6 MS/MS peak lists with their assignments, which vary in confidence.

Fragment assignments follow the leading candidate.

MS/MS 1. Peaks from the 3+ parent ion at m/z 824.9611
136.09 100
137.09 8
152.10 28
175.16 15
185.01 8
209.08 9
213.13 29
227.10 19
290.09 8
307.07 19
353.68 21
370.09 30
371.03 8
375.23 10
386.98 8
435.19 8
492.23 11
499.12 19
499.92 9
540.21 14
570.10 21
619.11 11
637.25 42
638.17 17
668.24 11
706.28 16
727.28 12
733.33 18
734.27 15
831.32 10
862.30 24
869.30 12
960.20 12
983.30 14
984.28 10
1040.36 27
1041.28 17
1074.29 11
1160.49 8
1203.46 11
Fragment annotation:
  175.16 y1+ +R
  290.09 y2+ +D
  227.10 y3++ +Y
  540.21 y4+ +S
  637.25 y5+ +P
  831.32 b6+
  960.20 b7+ +E
  706.28 y6-H3PO4+
  353.68 y6-H3PO4++
  869.30 y7-H3PO4+
  983.30 y9-H3PO4+
  492.23 y9-H3PO4++
  1203.46 y11-H3PO4+
  370.09 b3-H3PO4+
  499.12 b4-H3PO4+
  733.33 b6-H3PO4+
  862.30 b7-H3PO4+
  1074.29 b9-H3PO4+
  435.19 y3-H2O+ or y7-H3PO4++
  570.10 y10++ or b5-H3PO4+
  619.11 b10-H3PO4++ or y5-H2O+
  668.24 b5+ or b10++
  1040.36 y10-H3PO4+ or b8-NH3+
  136.09 immonium Y
  371.03 b3-H3PO4+ 13C
  638.17 y5+ 13C
  984.28 y9-H3PO4+ 13C
Proposed peptide: S(ph)YHEAYEPDYGGGYS(ph)PSYDR
Probability correct: 99%
Other contenders: none close
Formula: C103H135N25O43P2
Protein match: Tight junction protein 2 (Tjp2, Q9Z0U1)
Precursor neutral mass: 2471.861 Da

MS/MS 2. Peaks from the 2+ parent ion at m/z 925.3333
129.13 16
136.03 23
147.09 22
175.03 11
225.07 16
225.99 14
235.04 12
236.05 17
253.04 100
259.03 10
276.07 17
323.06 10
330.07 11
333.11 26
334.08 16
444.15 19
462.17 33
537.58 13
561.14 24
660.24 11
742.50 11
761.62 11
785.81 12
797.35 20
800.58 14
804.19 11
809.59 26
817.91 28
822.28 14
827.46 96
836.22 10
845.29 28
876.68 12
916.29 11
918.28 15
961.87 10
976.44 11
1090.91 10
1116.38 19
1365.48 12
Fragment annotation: -
Proposed peptide: unassigned
Precursor neutral mass: 1848.652 Da

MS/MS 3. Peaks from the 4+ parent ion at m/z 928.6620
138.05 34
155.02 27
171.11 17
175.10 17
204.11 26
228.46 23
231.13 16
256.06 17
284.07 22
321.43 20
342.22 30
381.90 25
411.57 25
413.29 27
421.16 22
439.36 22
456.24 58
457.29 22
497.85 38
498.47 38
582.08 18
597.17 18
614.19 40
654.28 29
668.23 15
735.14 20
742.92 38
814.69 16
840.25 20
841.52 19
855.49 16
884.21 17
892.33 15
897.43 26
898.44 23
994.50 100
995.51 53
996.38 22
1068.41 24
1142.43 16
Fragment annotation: -
Proposed peptide: none found
Precursor neutral mass: 3710.619 Da

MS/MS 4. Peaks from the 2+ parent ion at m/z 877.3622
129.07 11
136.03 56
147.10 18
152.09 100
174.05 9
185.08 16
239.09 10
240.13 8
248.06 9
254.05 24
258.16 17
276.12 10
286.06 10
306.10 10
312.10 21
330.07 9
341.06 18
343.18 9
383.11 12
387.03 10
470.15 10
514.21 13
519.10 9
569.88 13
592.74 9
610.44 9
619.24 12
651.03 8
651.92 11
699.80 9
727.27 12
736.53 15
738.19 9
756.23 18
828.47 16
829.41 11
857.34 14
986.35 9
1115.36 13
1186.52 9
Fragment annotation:
  147.10 y1+ +K
  276.12 y2+ +E
  619.24 y5+ +TLE
  756.23 y6+ +H
  857.34 y7+ +T
  986.35 y8+ +E
  1115.36 y9+ +E
  1186.52 y10+ +A
  185.08 b2+ +SP
  129.07 y1-H2O+
  258.16 y2-H2O+
  387.03 y3-H2O+
  736.53 y13-H3PO4++
  254.05 b3-H3PO4+
  383.11 b4-H3PO4+
  470.15 b5-H3PO4+
  519.10 b10-H3PO4++
  569.88 b11-H3PO4++
  828.47 precursor-H3PO4++
Proposed peptide: SPS(ph)ESAEETHTLEEK
Probability correct: 70%
Other contenders: SPSES(ph)AEETHTLEEK (30%)
Protein match: Ran-binding protein 3 (Ranbp3, Q9CT10)
Precursor neutral mass: 1752.710 Da

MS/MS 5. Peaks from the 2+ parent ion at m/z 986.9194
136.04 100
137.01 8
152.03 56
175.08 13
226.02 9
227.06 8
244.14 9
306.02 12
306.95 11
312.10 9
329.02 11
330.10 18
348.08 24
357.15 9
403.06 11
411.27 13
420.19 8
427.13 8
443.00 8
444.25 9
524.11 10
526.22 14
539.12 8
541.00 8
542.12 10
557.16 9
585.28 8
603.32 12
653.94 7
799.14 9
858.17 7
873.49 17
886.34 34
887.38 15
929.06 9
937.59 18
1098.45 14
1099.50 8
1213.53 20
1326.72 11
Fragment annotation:
  312.10 y2+ +HR
  411.27 y3+ +V
  526.22 y4+ +D
  886.34 y8+
  1098.45 y10+ +LV
  1213.53 y11+ +D
  1326.72 y12+ +I
  244.14 b3-H3PO4+
  542.12 b5-H2O+
  858.17 b8-NH3+
  175.08 y1+ or b2+
  887.38 y8+ 13C
  1099.50 y10+ 13C
Proposed peptide: SSS(ph)MSSIDLVSASDDVHR
Probability correct: 30%
Other contenders: S(ph)SSMSSIDLVSASDDVHR (25%); SS(ph)SMSSIDLVSASDDVHR (20%); SSSMS(ph)SIDLVSASDDVHR (15%)
Protein match: Ceramide transfer protein (Cert1, Q9EQG9)
Precursor neutral mass: 1971.824 Da

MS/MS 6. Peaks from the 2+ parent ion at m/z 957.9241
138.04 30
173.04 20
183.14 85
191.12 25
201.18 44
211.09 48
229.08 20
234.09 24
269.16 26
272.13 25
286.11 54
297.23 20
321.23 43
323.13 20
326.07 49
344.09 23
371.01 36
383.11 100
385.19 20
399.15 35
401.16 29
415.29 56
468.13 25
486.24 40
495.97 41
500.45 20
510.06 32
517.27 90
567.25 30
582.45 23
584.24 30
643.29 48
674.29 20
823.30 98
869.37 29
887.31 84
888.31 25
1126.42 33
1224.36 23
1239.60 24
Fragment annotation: -
Proposed peptide: not identified
Precursor neutral mass: 1913.834 Da

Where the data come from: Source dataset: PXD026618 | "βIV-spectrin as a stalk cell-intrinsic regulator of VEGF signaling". The origin of the sample is Mus musculus. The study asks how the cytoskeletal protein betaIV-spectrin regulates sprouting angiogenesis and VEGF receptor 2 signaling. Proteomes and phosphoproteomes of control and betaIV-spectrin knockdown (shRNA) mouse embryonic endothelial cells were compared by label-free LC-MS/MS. Mass spectrometer used: Orbitrap Fusion Lumos. Fragment tolerance: 0.5 m/z.